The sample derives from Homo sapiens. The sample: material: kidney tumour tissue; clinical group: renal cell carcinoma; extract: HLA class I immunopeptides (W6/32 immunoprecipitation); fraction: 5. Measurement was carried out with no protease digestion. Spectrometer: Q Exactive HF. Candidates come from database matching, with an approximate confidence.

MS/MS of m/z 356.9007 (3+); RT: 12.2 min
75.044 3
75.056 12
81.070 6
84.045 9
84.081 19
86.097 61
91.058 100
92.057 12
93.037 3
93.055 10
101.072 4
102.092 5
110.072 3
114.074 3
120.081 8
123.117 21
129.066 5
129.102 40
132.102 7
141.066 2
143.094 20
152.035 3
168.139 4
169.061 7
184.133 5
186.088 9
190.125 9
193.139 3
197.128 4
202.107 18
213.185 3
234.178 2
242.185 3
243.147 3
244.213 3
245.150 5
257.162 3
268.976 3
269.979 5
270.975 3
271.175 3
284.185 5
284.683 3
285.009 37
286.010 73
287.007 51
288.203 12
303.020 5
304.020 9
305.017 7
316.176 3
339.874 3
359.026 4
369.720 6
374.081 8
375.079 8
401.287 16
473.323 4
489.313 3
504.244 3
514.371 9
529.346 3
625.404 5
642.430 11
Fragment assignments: 84.045 [Q-NH3 immonium], 84.081 [K-NH3 immonium], 86.097 [L/I immonium], 101.072 [Q immonium], 132.102 [y1], 169.061 [b2-NH3], 186.088 [b2], 271.175 [a3], 288.203 [y2], 401.287 [y3], 514.371 [y4], 625.404 [y5-NH3], 642.430 [y5]
Peptide candidates:
1. GQIKQIIRI: highly likely
Modifications: none
Error: -1.2 ppm
Matched intensity: 23%
Source protein: Neurofibromin (NF1, P21359)
Residues: 2262-2270
Stretches of unproven order: G1-Q2, I3-K4